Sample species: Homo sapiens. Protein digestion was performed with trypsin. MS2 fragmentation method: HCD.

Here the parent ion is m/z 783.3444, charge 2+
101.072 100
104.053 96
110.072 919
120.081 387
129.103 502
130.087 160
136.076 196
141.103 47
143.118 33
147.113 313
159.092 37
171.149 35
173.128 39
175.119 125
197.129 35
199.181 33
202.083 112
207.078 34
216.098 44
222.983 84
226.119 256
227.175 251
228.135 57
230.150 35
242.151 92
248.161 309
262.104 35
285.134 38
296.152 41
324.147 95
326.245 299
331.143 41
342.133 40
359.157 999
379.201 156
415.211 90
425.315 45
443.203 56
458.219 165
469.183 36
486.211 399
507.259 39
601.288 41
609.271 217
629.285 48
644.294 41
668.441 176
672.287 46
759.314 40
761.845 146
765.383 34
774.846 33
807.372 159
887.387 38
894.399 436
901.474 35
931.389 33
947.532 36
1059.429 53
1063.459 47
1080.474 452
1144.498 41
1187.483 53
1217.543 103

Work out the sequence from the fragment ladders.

Precursor m/z 783.3444, charge 2+, neutral mass 1564.674 Da.

Start at 19.018 (water plus a proton) and follow the y series from the C-terminus:
y1 147.113: +128.095 = K
y2 248.161: +101.048 = T
y3 379.201: +131.040 = M
y4 507.259: +128.058 = Q
y? 807.372: +300.113 = a gap consistent with H + Y, or N + W
y? 894.399: +87.027 = S
y? 1080.474: +186.075 = W
y? 1217.543: +137.069 = H
From the end of the y ladder to the whole peptide (MH+): 348.14 = a stretch that the mass alone does not identify

b series from the N-terminal end, starting value H+ (1.007):
b2 202.083: +201.076 = a gap consistent with N + S
b4 486.211: +284.128 = a gap consistent with F + H
b5 672.287: +186.076 = W
b6 759.314: +87.027 = S
b? 1059.429: +300.115 = a gap consistent with H + Y, or N + W
b? 1187.483: +128.054 = Q
Last b ion to whole peptide (MH+, less water): 360.19 = a stretch that the mass alone does not identify

Between the cleavages of b 202.083 and y 1217.543, by the precursor mass: 147.06 = F

Result: [201.076 Da]FHWS[300.115 Da]QMTK, incomplete where a mass is shown.

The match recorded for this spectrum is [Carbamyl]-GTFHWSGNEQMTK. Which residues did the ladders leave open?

201.076 = [Carbamyl]-GT (calculated 201.075)
300.115 = GNE (calculated 300.107)
Calculated mass 1564.673 Da; observed 1564.674 Da.

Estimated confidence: 99%
Labelled peaks: 101.072 (immonium Q) | 104.053 (immonium M) | 110.072 (immonium H) | 120.081 (immonium F) | 129.103 (y(1)-H2O) | 130.087 (y(1)-NH3) | 147.113 (y(1)) | 159.092 (immonium W) | 202.083 (b(2)) | 230.150 (y(2)-H2O) | 248.161 (y(2)) | 285.134 (FH internal) | 296.152 (HW-CO internal) | 324.147 (HW internal) | 331.143 (b(3)-H2O) | 379.201 (y(3)) | 486.211 (b(4)) | 507.259 (y(4)) | 609.271 (y(10) 2+) | 644.294 (a(5)) | 672.287 (b(5)) | 759.314 (b(6)) | 807.372 (y(7)) | 894.399 (y(8)) | 1059.429 (b(9)) | 1063.459 (y(9)-NH3) | 1080.474 (y(9)) | 1187.483 (b(10)) | 1217.543 (y(10))